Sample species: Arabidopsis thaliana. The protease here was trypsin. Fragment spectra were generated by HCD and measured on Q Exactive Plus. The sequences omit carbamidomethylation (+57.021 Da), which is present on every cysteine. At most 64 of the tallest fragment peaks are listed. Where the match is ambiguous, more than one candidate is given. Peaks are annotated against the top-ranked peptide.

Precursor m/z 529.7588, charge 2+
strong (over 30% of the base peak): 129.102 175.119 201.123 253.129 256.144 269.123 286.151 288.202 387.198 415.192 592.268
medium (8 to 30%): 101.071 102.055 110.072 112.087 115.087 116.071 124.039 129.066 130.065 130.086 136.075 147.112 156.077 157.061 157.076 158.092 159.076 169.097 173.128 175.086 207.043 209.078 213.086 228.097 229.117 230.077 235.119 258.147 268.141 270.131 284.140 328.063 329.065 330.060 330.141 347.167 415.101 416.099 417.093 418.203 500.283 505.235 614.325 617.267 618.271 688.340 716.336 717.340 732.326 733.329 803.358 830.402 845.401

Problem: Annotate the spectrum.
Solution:
175.119  y1 +R
288.202  y2 +L
500.283  y4 +PD
614.325  y5 +N
830.402  y7 +TD
229.117  b2 +VE
158.092  y1-NH3
201.123  a2
102.055  immonium E
112.087  immonium R-NH3

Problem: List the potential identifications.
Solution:
- VETDNPDLR	0.99